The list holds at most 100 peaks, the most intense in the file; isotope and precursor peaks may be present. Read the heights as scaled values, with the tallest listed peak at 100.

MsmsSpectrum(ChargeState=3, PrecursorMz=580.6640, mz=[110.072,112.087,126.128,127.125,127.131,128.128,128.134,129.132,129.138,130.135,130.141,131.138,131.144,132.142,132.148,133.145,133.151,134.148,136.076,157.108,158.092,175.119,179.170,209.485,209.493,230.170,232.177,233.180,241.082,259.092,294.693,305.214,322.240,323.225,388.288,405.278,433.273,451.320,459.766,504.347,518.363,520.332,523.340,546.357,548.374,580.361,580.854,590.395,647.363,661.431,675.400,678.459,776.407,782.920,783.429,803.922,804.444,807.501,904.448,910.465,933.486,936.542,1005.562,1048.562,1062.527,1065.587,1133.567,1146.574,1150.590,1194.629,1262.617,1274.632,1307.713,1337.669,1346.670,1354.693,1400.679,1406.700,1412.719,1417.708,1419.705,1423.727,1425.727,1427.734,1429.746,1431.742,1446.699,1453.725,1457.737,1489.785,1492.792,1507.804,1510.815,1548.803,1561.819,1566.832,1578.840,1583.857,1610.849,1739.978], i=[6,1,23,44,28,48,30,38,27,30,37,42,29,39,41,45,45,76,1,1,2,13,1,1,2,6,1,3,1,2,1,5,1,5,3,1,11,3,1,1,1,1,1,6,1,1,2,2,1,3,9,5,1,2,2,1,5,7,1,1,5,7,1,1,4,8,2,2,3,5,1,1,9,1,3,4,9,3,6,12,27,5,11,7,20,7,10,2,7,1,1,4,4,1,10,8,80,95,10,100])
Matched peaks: 175.12: y1 +R, 678.46: y3 +AK[+304.2071], 807.50: y4 +E, 936.54: y5 +E, 1065.59: y6 +E, 1194.63: y7 +E, 1307.71: y8 +L, 433.27: b1 +[+304.2071]-Q, 546.36: b2 +L, 675.40: b3 +E, 804.44: b4 +E, 933.49: b5 +E, 1062.53: b6 +E, 1133.57: b7 +A, 157.11: y1-H2O, 158.09: y1-NH3, 590.40: y2-NH3, 661.43: y3-NH3, 459.77: y5-H2O^2, 1048.56: y6-NH3, 405.28: a1, 518.36: a2, 1739.98: prec, 112.09: imm R-NH3, 305.21: intact tag, 126.13: reporter, 127.13: reporter, 127.13: reporter, 128.13: reporter, 128.13: reporter, 129.13: reporter, 129.14: reporter, 130.14: reporter, 130.14: reporter, 131.14: reporter, 131.14: reporter, 132.14: reporter, 132.15: reporter, 133.15: reporter, 133.15: reporter, 134.15: reporter
What it could be:
#1 [+304.2071]-QLEEEEAK[+304.2071]R (99%)
Modifications: a TMTpro tag on the N-terminus and a TMTpro tag on K8; Chemical formula: C62[13C]14H128N16[15N]4O25; Monoisotopic mass: 1738.9711 Da; Share of listed intensity explained: 67%; Protein's organism: Python bivittatus; Precursor neutral mass: 1738.970 Da

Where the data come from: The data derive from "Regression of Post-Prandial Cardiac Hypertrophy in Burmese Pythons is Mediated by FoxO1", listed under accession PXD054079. Source species: Python bivittatus. The sample: material: heart ventricle tissue; mixed: pooled feeding timepoints (TMT multiplex). For digestion, trypsin was used. For these measurements the instrument was Q Exactive HF-X. Fragment m/z values are singly charged equivalents where a charge could be assigned, and as recorded otherwise.